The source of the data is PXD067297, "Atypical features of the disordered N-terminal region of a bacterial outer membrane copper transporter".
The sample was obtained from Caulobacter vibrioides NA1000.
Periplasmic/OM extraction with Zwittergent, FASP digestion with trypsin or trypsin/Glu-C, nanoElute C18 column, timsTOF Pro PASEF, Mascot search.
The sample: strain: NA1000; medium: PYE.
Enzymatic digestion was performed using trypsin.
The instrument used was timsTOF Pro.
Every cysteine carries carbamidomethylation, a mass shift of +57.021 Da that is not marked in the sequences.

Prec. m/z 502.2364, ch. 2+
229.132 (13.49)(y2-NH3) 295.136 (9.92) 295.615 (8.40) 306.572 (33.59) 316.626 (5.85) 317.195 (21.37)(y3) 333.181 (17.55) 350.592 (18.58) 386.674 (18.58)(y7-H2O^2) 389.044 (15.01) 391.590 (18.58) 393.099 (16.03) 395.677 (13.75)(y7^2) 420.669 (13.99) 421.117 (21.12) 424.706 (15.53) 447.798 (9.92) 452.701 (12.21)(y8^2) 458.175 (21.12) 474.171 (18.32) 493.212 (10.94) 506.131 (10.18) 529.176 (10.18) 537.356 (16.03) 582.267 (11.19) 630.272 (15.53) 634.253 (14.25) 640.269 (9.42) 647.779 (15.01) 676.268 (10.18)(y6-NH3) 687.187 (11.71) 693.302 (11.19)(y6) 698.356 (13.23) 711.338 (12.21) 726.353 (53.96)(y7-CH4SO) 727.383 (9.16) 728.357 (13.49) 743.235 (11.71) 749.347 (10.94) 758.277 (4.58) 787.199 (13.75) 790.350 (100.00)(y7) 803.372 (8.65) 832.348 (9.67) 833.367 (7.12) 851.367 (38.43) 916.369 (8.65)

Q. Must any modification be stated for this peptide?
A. Yes, it carries oxidation on M6.

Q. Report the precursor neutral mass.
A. Mass (neutral) 1002.458 Da, computed as (m/z − 1.00728) × 2.

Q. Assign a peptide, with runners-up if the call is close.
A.
  VNPNDM[+15.9949]AAR (fairly confident, 95%)

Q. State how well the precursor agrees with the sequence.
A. Taking 502.2349 as the calculated m/z, the error equals +3.0 ppm.

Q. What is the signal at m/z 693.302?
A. m/z 693.302 is assigned as y6, that is, the last 6 residues (NDMAAR), charge 1+.

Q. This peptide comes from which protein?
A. Cytochrome bd-type quinol oxidase, subunit 1 cydA (cydA, A0A0H3C6B6), residues 334 to 342.

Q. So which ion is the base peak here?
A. Identity of m/z 790.350: y7 - the last 7 residues (PNDMAAR), charge 1+.